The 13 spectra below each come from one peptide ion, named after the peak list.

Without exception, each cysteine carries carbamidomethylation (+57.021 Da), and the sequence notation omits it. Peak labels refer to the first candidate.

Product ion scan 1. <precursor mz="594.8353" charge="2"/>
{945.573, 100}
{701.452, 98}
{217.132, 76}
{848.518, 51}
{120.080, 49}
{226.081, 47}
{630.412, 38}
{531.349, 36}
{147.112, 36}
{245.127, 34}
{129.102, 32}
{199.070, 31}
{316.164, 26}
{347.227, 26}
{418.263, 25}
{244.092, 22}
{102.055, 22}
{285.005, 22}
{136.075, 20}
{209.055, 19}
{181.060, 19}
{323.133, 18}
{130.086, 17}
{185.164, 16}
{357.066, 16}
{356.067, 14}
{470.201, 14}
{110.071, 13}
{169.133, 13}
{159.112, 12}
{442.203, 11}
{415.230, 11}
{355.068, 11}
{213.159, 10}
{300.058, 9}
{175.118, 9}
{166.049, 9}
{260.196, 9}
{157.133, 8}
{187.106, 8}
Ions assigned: {"y1 +K": 147.112, "y2 +L": 260.196, "y3 +S": 347.227, "y4 +A": 418.263, "y5 +L": 531.349, "y6 +V": 630.412, "y7 +A": 701.452, "y8 +F": 848.518, "y9 +P": 945.573, "b2 +EN": 244.092, "y1-18": 129.102, "y1-17": 130.086, "b2-18": 226.081, "b3-18": 323.133, "b4-18": 470.201, "a1": 102.055, "VL-28 internal": 185.164, "VL internal": 213.159, "PF-28 internal": 217.132, "PF internal": 245.127, "PFA internal": 316.164, "PFAV internal": 415.230, "imm(F)": 120.080}
Peptide matches:
* ENPFAVLASLK, 99%

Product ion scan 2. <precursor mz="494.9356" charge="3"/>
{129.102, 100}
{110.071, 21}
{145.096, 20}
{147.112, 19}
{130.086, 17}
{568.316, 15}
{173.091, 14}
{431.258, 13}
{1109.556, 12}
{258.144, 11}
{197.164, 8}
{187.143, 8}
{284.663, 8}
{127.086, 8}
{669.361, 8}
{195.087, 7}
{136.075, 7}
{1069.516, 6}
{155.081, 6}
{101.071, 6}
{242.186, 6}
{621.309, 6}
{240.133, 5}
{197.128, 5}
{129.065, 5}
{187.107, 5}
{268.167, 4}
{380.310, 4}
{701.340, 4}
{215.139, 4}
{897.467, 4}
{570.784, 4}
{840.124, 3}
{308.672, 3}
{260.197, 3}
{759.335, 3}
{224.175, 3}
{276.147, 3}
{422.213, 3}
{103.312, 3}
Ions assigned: {"y1 +K": 147.112, "y4 +GVQ": 431.258, "y5 +H": 568.316, "y5^2": 284.663, "y6 +T": 669.361, "y8 +DL": 897.467, "y10 +GD": 1069.516, "y11^2 +A": 570.784, "y12^2 +T": 621.309, "b2 +KL": 242.186, "b7": 701.340, "b11": 1109.556, "y1-18": 129.102, "y1-17": 130.086, "y2-17": 258.144, "y5-17^2": 276.147, "b2-18": 224.175, "AG internal": 129.065, "TA-28 internal": 145.096, "TA-18 internal": 155.081, "TA internal": 173.091, "LT-28 internal": 187.143, "HG internal": 195.087, "LT-18 internal": 197.128, "LT internal": 215.139, "HGVQ internal": 422.213, "imm(Q)": 101.071, "imm(H)": 110.071}
Peptide matches:
* KLTAGDDLTHGVQK, 99%

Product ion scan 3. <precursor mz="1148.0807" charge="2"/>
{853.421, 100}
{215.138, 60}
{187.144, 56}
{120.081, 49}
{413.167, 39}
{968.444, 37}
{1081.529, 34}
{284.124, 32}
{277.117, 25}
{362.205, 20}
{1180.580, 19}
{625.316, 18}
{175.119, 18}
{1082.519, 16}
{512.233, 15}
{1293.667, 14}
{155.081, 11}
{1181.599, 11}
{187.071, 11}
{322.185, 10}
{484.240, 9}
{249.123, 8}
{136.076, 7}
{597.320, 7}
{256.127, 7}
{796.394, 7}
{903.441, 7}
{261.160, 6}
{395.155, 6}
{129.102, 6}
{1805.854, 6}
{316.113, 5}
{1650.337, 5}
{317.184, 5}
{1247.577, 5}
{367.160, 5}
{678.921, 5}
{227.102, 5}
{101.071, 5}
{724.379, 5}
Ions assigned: {"y1 +R": 175.119, "y2 +F": 322.185, "y6": 796.394, "y7 +G": 853.421, "y8 +D": 968.444, "y9 +I": 1081.529, "y10 +V": 1180.580, "y11 +L": 1293.667, "b2 +TL": 215.138, "b3 +F": 362.205, "a2": 187.144, "PG internal": 155.081, "GE internal": 187.071, "EP internal": 227.102, "FT internal": 249.123, "LF internal": 261.160, "FE internal": 277.117, "EPG internal": 284.124, "GEE internal": 316.113, "EPGE internal": 413.167, "PGEEV internal": 512.233, "PGEEVL internal": 625.316, "imm(F)": 120.081}
Peptide matches:
* TLFEPGEEVLVIDGPFTEFR, 99%

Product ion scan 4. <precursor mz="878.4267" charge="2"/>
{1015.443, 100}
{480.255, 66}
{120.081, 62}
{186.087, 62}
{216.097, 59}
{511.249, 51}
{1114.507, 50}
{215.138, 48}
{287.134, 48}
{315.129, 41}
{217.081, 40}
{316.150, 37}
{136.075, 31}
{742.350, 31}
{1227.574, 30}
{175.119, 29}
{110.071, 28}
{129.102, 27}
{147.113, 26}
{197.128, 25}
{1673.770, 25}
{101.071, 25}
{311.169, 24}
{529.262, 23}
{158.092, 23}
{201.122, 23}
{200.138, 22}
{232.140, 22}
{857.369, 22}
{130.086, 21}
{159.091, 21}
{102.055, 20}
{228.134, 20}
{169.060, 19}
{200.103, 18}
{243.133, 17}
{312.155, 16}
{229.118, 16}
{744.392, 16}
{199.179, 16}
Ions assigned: {"y1 +R": 175.119, "y4 +GFT": 480.255, "y6 +FD": 742.350, "y7 +D": 857.369, "y9 +SA": 1015.443, "y10 +V": 1114.507, "b2 +EI": 243.133, "b5 +SQA": 529.262, "y1-17": 158.092, "b3-18": 312.155, "b5-18": 511.249, "a1": 102.055, "a2": 215.138, "QA internal": 200.103, "IS internal": 201.122, "SQ internal": 216.097, "SQA internal": 287.134, "imm(Q)": 101.071, "imm(F)": 120.081}
Peptide matches:
* EISQALVSADFDGFTR, 99%

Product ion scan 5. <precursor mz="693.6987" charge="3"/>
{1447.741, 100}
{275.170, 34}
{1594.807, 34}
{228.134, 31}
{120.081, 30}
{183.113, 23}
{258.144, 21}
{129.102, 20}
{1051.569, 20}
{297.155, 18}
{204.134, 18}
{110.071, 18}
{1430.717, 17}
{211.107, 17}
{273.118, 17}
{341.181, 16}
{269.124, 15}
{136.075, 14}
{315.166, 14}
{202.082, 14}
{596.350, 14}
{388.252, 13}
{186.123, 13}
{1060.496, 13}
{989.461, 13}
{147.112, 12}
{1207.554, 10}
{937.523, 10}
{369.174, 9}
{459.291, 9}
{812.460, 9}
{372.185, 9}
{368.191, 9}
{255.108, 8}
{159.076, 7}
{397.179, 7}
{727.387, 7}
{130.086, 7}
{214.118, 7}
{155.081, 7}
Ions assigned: {"y1 +K": 147.112, "y2 +G": 204.134, "y3 +A": 275.170, "y4 +I": 388.252, "y5 +A": 459.291, "y6 +H": 596.350, "y7 +M": 727.387, "y9 +PL": 937.523, "y11 +GG": 1051.569, "y15": 1447.741, "y16 +F": 1594.807, "b2 +LN": 228.134, "b3 +S": 315.166, "y1-18": 129.102, "y1-17": 130.086, "y2-18": 186.123, "y3-17": 258.144, "y15-17": 1430.717, "b2-17": 211.107, "b3-18": 297.155, "b4-18": 368.191, "b4-17": 369.174, "PG internal": 155.081, "SA internal": 159.076, "NS internal": 202.082, "NSA-18 internal": 255.108, "PGN internal": 269.124, "NSA internal": 273.118, "NSAV internal": 372.185, "PGNQ internal": 397.179, "imm(H)": 110.071, "imm(F)": 120.081}
Peptide matches:
* LNSAVFPGNQGGPLMHAIAGK, 99%

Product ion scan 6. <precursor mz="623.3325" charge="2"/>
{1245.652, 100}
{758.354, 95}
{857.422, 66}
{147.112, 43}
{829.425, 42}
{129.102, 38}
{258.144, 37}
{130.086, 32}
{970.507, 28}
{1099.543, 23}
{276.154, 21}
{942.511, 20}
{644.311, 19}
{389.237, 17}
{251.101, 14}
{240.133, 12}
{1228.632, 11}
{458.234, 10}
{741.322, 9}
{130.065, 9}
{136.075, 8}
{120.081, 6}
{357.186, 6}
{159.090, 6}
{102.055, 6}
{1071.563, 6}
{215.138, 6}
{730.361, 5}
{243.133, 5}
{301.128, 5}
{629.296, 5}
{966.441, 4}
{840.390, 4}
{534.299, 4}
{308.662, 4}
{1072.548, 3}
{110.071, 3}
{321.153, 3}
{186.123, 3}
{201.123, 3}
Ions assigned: {"y1 +K": 147.112, "y2 +E": 276.154, "y3 +L": 389.237, "b3 +RAE": 357.186, "b4 +T": 458.234, "b5 +W": 644.311, "b6 +N": 758.354, "b7 +V": 857.422, "b8 +L": 970.507, "b9 +E": 1099.543, "y1-18": 129.102, "y1-17": 130.086, "y2-18": 258.144, "b6-17": 741.322, "b7-17": 840.390, "a6": 730.361, "a7": 829.425, "a8": 942.511, "prec": 1245.652, "LE-28 internal": 215.138, "LE internal": 243.133, "WN internal": 301.128, "imm(E)": 102.055, "imm(W)": 159.090}
Peptide matches:
* RAETWNVLEK, 99%

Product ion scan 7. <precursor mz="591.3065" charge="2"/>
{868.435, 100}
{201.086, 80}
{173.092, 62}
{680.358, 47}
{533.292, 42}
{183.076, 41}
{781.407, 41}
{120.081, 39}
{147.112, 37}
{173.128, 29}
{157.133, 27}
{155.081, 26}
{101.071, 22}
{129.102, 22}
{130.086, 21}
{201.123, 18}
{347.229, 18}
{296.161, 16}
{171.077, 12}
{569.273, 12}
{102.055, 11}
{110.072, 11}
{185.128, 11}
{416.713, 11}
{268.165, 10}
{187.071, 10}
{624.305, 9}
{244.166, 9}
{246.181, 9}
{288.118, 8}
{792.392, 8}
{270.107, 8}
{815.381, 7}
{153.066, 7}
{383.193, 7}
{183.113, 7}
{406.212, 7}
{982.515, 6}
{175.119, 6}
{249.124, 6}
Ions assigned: {"y1 +K": 147.112, "y2 +V": 246.181, "y3 +T": 347.229, "y5 +GE": 533.292, "y6 +F": 680.358, "y7 +T": 781.407, "y8 +S": 868.435, "b2 +EA": 201.086, "y1-18": 129.102, "y1-17": 130.086, "b2-18": 183.076, "b3-18": 296.161, "b4-18": 383.193, "a1": 102.055, "a2": 173.092, "AL-28 internal": 157.133, "LS-28 internal": 173.128, "LS-18 internal": 183.113, "AL internal": 185.128, "GE internal": 187.071, "LS internal": 201.123, "TF internal": 249.124, "GET-18 internal": 270.107, "GET internal": 288.118, "imm(F)": 120.081}
Peptide matches:
* EALSTFGETVK, 99%

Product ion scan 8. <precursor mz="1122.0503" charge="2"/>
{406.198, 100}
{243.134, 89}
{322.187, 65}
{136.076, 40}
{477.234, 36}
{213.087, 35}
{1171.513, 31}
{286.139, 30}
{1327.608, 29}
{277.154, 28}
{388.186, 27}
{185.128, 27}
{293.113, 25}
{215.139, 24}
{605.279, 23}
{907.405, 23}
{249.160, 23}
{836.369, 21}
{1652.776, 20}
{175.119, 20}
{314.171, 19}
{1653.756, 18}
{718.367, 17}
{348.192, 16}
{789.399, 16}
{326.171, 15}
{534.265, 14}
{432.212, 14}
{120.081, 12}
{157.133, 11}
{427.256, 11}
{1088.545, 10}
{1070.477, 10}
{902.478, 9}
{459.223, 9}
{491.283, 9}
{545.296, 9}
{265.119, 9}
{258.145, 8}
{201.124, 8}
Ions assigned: {"y1 +R": 175.119, "y5": 605.279, "y6 +L": 718.367, "y7 +A": 789.399, "y8 +L": 902.478, "y10 +GE": 1088.545, "b3 +GDI": 286.139, "a3": 258.145}
Peptide matches:
* GDILADGPSTDLGELALGQNMR, 90%

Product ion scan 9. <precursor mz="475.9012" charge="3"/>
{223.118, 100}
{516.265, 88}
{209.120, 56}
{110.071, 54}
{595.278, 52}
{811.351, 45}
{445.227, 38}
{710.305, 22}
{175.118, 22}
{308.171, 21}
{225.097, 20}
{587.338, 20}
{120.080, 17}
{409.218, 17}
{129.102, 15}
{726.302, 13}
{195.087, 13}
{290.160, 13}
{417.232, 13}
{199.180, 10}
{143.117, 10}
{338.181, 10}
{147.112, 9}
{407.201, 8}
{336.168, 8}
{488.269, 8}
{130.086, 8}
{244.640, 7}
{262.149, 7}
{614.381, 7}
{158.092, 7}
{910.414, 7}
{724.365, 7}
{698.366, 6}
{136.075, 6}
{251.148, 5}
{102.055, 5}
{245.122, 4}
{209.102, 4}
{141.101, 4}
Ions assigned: {"y1 +R": 175.118, "y2 +S": 262.149, "y3 +F": 409.218, "y5 +GE": 595.278, "y6 +D": 710.305, "y7 +T": 811.351, "y8 +V": 910.414, "b2 +HG": 195.087, "b3 +L": 308.171, "b4 +H": 445.227, "b4^2": 223.118, "b5 +A": 516.265, "y1-17": 158.092, "y2-17": 245.122, "b3-18": 290.160, "b7-18": 698.366, "b8-18^2": 407.201, "a4": 417.232, "a5": 488.269, "HA internal": 209.102, "LH internal": 251.148, "imm(E)": 102.055, "imm(H)": 110.071, "imm(F)": 120.080}
Peptide matches:
* HGLHAVTDGEFSR, 99%

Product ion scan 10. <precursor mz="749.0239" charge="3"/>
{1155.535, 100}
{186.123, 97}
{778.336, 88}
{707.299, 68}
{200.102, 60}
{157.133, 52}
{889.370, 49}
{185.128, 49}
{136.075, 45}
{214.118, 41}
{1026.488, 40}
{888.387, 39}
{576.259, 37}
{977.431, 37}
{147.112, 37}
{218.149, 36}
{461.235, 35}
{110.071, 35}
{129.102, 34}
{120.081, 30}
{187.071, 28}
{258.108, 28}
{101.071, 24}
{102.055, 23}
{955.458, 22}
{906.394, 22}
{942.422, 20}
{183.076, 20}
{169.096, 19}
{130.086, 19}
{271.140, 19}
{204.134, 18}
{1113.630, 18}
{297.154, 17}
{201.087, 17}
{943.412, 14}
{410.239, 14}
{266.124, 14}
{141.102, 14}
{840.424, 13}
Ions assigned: {"y1 +K": 147.112, "y2 +A": 218.149, "y4 +NE": 461.235, "y5 +D": 576.259, "y6 +M": 707.299, "y7 +A": 778.336, "y8 +Q": 906.394, "y9 +A": 977.431, "b2 +NV": 214.118, "b7": 840.424, "b8 +D": 955.458, "b9 +A": 1026.488, "b10 +E": 1155.535, "y1-18": 129.102, "y1-17": 130.086, "y8-18": 888.387, "y8-17": 889.370, "b3-18": 297.154, "b4-18": 410.239, "a2": 186.123, "LA-28 internal": 157.133, "AE-18 internal": 183.076, "LA internal": 185.128, "DA internal": 187.071, "AQ internal": 200.102, "AE internal": 201.087, "HQ internal": 266.124, "AQA internal": 271.140, "imm(Q)": 101.071, "imm(E)": 102.055, "imm(H)": 110.071, "imm(F)": 120.081}
Peptide matches:
* NVTIHQFDAELAQAMDNEAK, 99%

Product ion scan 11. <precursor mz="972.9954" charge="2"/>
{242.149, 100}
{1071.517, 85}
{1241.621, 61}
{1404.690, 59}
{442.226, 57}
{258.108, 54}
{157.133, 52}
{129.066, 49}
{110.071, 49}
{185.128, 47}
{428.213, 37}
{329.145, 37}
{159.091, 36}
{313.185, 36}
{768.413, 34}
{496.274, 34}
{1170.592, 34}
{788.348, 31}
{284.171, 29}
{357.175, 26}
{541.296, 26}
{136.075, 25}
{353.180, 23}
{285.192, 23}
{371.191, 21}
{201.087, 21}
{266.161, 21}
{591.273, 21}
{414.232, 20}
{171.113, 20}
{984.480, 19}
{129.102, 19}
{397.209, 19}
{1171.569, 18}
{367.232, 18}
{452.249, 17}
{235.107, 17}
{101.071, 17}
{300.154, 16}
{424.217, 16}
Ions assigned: {"y2 +HK": 284.171, "y6": 768.413, "y8 +TD": 984.480, "y9 +S": 1071.517, "y10 +V": 1170.592, "y11 +A": 1241.621, "y12 +Y": 1404.690, "b2 +AL": 185.128, "b3 +G": 242.149, "b4 +A": 313.185, "b5 +E": 442.226, "b6 +V": 541.296, "y1-18": 129.102, "y2-18": 266.161, "b5-18": 424.217, "a2": 157.133, "a4": 285.192, "a5": 414.232, "GA-28 internal": 101.071, "GA internal": 129.066, "LG internal": 171.113, "AE internal": 201.087, "YA internal": 235.107, "GAE internal": 258.108, "AEV internal": 300.154, "GAEV internal": 357.175, "LGAE internal": 371.191, "imm(H)": 110.071, "imm(Y)": 136.075}
Peptide matches:
* ALGAEVYAVSTDTHFVHK, 99%

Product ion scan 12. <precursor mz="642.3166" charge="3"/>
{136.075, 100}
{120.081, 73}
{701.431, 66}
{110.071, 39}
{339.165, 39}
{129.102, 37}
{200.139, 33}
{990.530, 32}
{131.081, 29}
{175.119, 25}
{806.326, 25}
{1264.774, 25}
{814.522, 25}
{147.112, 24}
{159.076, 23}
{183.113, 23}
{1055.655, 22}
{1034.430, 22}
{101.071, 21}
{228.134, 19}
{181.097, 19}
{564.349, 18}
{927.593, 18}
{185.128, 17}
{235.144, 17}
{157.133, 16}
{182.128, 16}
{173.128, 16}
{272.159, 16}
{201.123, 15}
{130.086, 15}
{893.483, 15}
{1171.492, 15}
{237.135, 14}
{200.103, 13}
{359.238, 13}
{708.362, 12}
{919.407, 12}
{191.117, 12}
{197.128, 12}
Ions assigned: {"y1 +R": 175.119, "y7": 806.326, "y8 +I": 919.407, "y9 +D": 1034.430, "y10 +H": 1171.492, "b2 +SA": 159.076, "b3 +L": 272.159, "a2": 131.081, "imm(Q)": 101.071, "imm(H)": 110.071}
Peptide matches:
* SALAQLLGHDISDDEQGR, 90%

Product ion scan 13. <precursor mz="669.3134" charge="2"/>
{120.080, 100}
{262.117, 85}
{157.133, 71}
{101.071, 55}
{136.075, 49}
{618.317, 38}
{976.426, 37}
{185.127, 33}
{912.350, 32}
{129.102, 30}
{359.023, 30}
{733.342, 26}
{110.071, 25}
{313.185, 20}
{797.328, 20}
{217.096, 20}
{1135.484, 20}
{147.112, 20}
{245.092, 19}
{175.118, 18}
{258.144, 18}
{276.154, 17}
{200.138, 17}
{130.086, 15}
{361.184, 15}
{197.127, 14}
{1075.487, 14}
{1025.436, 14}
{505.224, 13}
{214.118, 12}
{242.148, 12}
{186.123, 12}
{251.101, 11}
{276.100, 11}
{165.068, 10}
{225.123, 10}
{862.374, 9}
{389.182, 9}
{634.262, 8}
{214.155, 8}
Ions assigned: {"y1 +K": 147.112, "y2 +E": 276.154, "y4 +ND": 505.224, "y5 +E": 634.262, "y6 +Y": 797.328, "y7 +D": 912.350, "y8 +I": 1025.436, "b2 +AL": 185.127, "b3 +Q": 313.185, "y1-18": 129.102, "y1-17": 130.086, "y2-18": 258.144, "y9-18": 1135.484, "a2": 157.133, "imm(Q)": 101.071, "imm(Y)": 136.075}
Peptide matches:
* ALQIDYENDEK, 99%

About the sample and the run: Proteolysis was carried out with trypsin. The data come from Q Exactive. Fragment peaks have been charge-reduced to 1+ wherever their charge could be determined.